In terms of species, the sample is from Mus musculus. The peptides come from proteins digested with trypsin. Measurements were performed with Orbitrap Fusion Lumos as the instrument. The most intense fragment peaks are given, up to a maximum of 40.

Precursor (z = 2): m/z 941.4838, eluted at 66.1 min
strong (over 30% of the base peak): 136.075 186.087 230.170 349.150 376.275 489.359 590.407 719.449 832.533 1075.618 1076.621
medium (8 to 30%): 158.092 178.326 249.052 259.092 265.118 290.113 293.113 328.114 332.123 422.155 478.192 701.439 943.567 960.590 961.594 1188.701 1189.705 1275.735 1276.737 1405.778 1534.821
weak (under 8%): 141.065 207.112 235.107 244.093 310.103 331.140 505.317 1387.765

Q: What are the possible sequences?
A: NAYEESLDQLETLK[+229.1629] - very strong

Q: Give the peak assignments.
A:
376.275  y1
489.359  y2
590.407  y3
719.449  y4
832.533  y5
960.590  y6
1075.618  y7
1188.701  y8
1275.735  y9
186.087  b2
349.150  b3
478.192  b4
701.439  y4-H2O
943.567  y6-NH3
331.140  b3-H2O
332.123  b3-NH3
158.092  a2
207.112  internal AY-CO
235.107  internal AY
244.093  internal DQ
259.092  internal EE
265.118  internal YE-CO
293.113  internal YE
422.155  internal YEE
136.075  imm(Y)
230.170  cleaved tag
961.594  y6 iso1